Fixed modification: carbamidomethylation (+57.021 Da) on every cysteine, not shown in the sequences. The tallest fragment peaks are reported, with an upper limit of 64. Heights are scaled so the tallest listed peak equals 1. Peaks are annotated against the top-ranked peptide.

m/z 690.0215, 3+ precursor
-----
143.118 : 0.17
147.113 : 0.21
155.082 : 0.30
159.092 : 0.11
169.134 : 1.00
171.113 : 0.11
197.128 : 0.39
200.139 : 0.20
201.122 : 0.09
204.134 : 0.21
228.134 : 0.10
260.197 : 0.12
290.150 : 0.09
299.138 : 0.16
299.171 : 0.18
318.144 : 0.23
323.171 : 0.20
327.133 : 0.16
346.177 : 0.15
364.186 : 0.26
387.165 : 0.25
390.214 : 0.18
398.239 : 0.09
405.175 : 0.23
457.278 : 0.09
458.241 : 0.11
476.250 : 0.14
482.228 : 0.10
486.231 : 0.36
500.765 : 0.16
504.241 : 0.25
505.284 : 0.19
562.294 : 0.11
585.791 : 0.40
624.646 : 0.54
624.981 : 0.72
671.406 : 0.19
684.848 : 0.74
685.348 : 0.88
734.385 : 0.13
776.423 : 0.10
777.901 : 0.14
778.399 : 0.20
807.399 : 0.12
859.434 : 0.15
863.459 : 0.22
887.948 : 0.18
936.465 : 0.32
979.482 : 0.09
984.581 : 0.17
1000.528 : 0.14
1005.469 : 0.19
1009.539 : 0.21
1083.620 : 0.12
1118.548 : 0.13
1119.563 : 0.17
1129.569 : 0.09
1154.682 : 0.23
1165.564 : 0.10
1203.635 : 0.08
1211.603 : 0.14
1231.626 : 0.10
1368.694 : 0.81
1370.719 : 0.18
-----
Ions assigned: 147.113 -> y1 +K | 204.134 -> y2 +G | 390.214 -> y3 +W | 562.294 -> y5 +TA | 776.423 -> y7 +TI | 863.459 -> y8 +S | 1000.528 -> y9 +H | 500.765 -> y9++ | 1129.569 -> y10 +E | 1368.694 -> y13 +PAA | 684.848 -> y13++ | 734.385 -> y14++ +V | 777.901 -> y15++ +S | 859.434 -> y16++ +Y | 887.948 -> y17++ +G | 936.465 -> y18++ +P | 624.646 -> y18+++ | 197.128 -> b2 +PV | 169.134 -> a2 | 318.144 -> PGY internal | 405.175 -> PGYS internal | 159.092 -> imm(W) | 624.981 -> y18+++ isotope | 685.348 -> y13++ isotope | 778.399 -> y15++ isotope
Candidates, best first:
1) PVPGYSVPAAEHSTITAWGK (near certain, 98%)
Elemental formula: C95H142N24O28
Monoisotopic mass: 2067.0425 Da
Precursor mass error: +0.1 ppm
Protein match: Nicotinamide phosphoribosyltransferase (NAMPT, P43490)
Position in protein: 236-255
Organism: Homo sapiens
Precursor neutral mass: 2067.043 Da

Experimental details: The origin of the sample is Homo sapiens. Conditions of this sample: run type: fraction series; strain: MHCC97H; material: cells; health: hepatocellular carcinoma; method: Q Exactive, data-dependent LC-MS/MS; fraction: fraction 6. Fragment ions were generated by HCD.